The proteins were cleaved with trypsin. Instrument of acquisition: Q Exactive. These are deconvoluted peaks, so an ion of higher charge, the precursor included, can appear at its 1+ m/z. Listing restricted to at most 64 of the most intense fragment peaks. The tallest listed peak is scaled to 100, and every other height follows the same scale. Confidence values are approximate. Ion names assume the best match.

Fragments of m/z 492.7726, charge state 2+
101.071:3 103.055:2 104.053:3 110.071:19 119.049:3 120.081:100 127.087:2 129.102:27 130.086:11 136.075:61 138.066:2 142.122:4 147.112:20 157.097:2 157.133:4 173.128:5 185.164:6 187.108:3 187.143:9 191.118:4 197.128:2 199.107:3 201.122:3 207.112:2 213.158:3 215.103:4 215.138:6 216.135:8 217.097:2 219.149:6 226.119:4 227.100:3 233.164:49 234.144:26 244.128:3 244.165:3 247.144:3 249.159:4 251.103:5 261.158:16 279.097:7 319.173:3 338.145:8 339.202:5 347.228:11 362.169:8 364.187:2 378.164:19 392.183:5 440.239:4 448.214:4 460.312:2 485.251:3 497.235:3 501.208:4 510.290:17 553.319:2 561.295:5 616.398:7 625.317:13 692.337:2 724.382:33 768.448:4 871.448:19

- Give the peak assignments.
  147.112 is y1 +K, 234.144 is y2 +S, 347.228 is y3 +L, 510.290 is y4 +Y, 625.317 is y5 +D, 724.382 is y6 +V, 871.448 is y7 +F, 261.158 is b2 +IF, 129.102 is y1-H2O, 130.086 is y1-NH3, 216.135 is y2-H2O, 233.164 is a2, 173.128 is int. LS-CO, 187.108 is int. VD-CO, 201.122 is int. LS, 215.103 is int. VD, 219.149 is int. FV-CO, 247.144 is int. FV, 251.103 is int. DY-CO, 279.097 is int. DY, 362.169 is int. FVD, 364.187 is int. YLS, 378.164 is int. VDY, 392.183 is int. DYL, 120.081 is Imm-F, 136.075 is Imm-Y

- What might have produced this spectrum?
  IFVDYLSK
Probability correct: 0.99

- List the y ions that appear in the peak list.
  y1, y2, y3, y4, y5, y6 and y7.

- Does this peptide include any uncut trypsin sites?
  None present.

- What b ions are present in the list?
  b2.

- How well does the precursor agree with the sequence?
  The expected m/z is 492.7737, making the error -2.2 ppm.